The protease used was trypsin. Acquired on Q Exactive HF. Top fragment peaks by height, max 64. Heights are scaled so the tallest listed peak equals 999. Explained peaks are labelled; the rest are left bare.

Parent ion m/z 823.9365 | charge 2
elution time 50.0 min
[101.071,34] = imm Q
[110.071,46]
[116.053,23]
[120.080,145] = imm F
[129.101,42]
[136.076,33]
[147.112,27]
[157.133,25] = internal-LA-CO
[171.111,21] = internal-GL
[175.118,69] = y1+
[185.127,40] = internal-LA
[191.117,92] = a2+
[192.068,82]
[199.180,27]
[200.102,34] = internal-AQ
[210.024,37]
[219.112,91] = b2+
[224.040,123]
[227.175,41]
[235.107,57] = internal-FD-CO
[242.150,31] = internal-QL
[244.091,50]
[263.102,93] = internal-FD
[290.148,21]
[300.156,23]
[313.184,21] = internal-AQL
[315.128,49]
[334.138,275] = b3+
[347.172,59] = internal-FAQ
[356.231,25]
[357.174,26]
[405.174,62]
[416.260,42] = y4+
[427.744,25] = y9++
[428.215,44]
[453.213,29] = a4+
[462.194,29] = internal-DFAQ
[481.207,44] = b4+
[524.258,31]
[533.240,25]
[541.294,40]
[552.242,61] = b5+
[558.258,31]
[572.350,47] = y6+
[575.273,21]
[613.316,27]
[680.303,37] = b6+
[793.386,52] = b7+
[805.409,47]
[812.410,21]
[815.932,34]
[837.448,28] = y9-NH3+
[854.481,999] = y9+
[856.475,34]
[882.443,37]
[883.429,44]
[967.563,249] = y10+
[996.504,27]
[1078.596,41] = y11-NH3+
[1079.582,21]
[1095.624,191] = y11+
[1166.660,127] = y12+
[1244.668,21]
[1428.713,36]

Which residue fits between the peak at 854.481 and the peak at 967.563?
Observed difference: 113.082. Matching residue: leucine or isoleucine (L/I). Residue mass: 113.084.

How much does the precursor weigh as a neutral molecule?
By the relation M = (m/z − 1.00728) × 2, M is 1645.858 Da.

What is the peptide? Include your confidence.
AFDFAQLPNAGVGLAR
Match probability: 99%

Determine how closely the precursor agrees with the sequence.
Taking 823.9361 as the calculated m/z, the error equals +0.5 ppm.